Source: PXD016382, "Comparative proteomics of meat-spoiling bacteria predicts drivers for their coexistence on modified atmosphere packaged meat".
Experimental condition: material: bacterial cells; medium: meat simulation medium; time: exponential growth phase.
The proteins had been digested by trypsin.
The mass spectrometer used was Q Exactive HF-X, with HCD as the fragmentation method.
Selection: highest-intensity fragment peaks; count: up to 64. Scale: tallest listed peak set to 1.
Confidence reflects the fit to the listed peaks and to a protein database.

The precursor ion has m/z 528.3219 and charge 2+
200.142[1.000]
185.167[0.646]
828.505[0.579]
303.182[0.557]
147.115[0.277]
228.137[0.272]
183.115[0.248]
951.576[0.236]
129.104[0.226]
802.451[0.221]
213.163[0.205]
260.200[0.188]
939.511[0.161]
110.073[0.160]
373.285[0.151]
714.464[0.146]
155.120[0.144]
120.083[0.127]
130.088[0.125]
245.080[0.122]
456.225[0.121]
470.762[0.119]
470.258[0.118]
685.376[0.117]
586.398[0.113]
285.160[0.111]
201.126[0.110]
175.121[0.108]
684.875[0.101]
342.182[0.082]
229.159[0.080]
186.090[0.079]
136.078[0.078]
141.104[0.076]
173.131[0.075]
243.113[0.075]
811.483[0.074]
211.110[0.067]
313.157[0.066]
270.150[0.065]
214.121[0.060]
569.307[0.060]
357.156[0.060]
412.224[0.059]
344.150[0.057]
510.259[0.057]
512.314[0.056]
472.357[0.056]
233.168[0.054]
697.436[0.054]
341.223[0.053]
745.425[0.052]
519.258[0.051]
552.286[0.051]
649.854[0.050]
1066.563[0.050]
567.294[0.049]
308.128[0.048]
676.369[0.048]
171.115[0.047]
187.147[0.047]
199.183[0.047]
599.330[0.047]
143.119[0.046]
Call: NLNQNVLLK (0.99)
Mods: none
Molecular formula: C46H82N14O14
Monoisotopic mass: 1054.6135 Da
Precursor mass error: +14.9 ppm
Backbone bonds with an ion: 7 of 8
Observed mass: 1054.629 Da
Order not fixed by the main ion series: N1-L2
Assigned peaks:
200.142[1.000] <a2>
185.167[0.646] <unassigned>
828.505[0.579] <y7>
303.182[0.557] <unassigned>
147.115[0.277] <y1>
228.137[0.272] <b2>
183.115[0.248] <unassigned>
951.576[0.236] <unassigned>
129.104[0.226] <y1-H2O>
802.451[0.221] <unassigned>
213.163[0.205] <unassigned>
260.200[0.188] <y2>
939.511[0.161] <unassigned>
110.073[0.160] <unassigned>
373.285[0.151] <y3>
714.464[0.146] <y6>
155.120[0.144] <unassigned>
120.083[0.127] <unassigned>
130.088[0.125] <y1-NH3>
245.080[0.122] <unassigned>
456.225[0.121] <int(NQNV)>
470.762[0.119] <unassigned>
470.258[0.118] <unassigned>
685.376[0.117] <unassigned>
586.398[0.113] <y5>
285.160[0.111] <unassigned>
201.126[0.110] <unassigned>
175.121[0.108] <unassigned>
684.875[0.101] <unassigned>
342.182[0.082] <b3>
229.159[0.080] <unassigned>
186.090[0.079] <unassigned>
136.078[0.078] <unassigned>
141.104[0.076] <unassigned>
173.131[0.075] <unassigned>
243.113[0.075] <unassigned>
811.483[0.074] <y7-NH3>
211.110[0.067] <b2-NH3>
313.157[0.066] <unassigned>
270.150[0.065] <unassigned>
214.121[0.060] <unassigned>
569.307[0.060] <unassigned>
357.156[0.060] <int(NQN)>
412.224[0.059] <unassigned>
344.150[0.057] <unassigned>
510.259[0.057] <unassigned>
512.314[0.056] <unassigned>
472.357[0.056] <y4>
233.168[0.054] <unassigned>
697.436[0.054] <y6-NH3>
341.223[0.053] <unassigned>
745.425[0.052] <unassigned>
519.258[0.051] <unassigned>
552.286[0.051] <unassigned>
649.854[0.050] <unassigned>
1066.563[0.050] <unassigned>
567.294[0.049] <unassigned>
308.128[0.048] <unassigned>
676.369[0.048] <unassigned>
171.115[0.047] <unassigned>
187.147[0.047] <unassigned>
199.183[0.047] <unassigned>
599.330[0.047] <unassigned>
143.119[0.046] <unassigned>
Likely interfering peptide: LVATGTVHGLITDQR, charge 3, m/z 527.64; its peaks: 175.121 -> y1 | 213.163 -> b2 | 303.182 -> y2 | 519.258 -> y4 | 745.425 -> y6 | 802.451 -> y7 | 939.511 -> y8